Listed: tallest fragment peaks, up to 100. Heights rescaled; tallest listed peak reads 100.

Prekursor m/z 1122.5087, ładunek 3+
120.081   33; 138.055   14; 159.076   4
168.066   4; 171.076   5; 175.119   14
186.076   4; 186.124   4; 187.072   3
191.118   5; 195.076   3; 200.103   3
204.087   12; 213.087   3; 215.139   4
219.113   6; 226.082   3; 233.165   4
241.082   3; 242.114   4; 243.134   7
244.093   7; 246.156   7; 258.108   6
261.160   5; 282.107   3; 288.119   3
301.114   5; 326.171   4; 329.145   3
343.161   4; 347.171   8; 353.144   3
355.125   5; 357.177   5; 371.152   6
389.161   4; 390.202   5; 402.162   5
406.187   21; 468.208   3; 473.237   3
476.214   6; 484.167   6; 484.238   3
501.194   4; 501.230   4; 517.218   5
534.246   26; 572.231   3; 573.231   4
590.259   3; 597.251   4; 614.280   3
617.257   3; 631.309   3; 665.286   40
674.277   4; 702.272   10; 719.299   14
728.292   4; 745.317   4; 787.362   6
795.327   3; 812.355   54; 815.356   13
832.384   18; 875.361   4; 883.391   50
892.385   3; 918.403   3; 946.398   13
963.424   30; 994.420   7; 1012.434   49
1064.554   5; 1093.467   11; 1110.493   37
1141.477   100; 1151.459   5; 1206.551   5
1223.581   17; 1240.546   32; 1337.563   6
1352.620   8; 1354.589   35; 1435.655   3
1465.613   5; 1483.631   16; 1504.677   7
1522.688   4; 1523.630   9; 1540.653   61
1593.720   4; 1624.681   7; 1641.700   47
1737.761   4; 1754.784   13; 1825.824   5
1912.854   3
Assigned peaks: 175.119 y1, 246.156 y2, 406.187 y3, 534.246 y4, 665.286 y5, 812.355 y6, 883.391 y7, 1012.434 y8, 1141.477 y9, 1240.546 y10, 1354.589 y11, 1483.631 y12, 1540.653 y13, 1641.700 y14, 1754.784 y15, 1825.824 y16, 1912.854 y17, 219.113 b2, 347.171 b3, 476.214 b4, 590.259 b5, 719.299 b6, 832.384 b7, 963.424 b8, 1110.493 b9, 1223.581 b10, 1352.620 b11, 389.161 y3-NH3, 517.218 y4-NH3, 795.327 y6-NH3, 994.420 y8-H2O, 1337.563 y11-NH3, 1465.613 y12-H2O, 1523.630 y13-NH3, 1624.681 y14-NH3, 1737.761 y15-NH3, 573.231 b5-NH3, 702.272 b6-NH3, 815.356 b7-NH3, 946.398 b8-NH3, 1093.467 b9-NH3, 1206.551 b10-NH3, 1435.655 b12-H2O, 1522.688 b13-H2O, 1593.720 b14-H2O, 191.118 a2, 159.076 int SA, 187.072 int GE, 200.103 int AQ, 215.139 int LT, 226.082 int EN-H2O, 233.165 int FL-CO, 243.134 int EL, 244.093 int EN, 258.108 int QE, 261.160 int FL, 288.119 int TGE, 301.114 int GEN, 329.145 int AQE, 343.161 int ENV, 357.177 int NEL, 390.202 int FLE, 402.162 int TGEN, 501.194 int QENE, 120.081 Imm-F
Best candidate: FAQENELMFLETSALTGENVEEAFMQC(cam)AR
Match probability: 0.99
PTMs: carbamidomethylation on C27
Chemical formula: C144H221N37O50S3
Theoretical neutral mass: 3364.5050 Da
Cleavages seen: 27 of 28
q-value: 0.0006
From protein: Ras-related protein Rab-4A (Rab4a, P05714)
Protein positions: 144-172
Protein's organism: Rattus norvegicus
Observed mass: 3364.504 Da
Residues whose order the peaks leave open: F1-A2

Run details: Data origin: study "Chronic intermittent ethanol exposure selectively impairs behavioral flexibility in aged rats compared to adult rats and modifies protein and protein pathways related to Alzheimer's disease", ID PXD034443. The origin of the sample is Rattus norvegicus. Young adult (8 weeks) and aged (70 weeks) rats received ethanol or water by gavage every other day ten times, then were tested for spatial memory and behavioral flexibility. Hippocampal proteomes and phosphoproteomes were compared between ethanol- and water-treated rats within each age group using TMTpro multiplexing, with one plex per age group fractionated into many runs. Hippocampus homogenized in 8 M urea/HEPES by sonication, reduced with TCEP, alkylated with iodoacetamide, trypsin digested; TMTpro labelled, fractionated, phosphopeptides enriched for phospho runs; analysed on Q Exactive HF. Sample details: material: hippocampus; time: young adult (8 weeks old at start); tmt mix: ethanol gavage and water gavage rats; fraction: 12. Protein digestion was performed with trypsin. Instrument for these spectra: Q Exactive HF.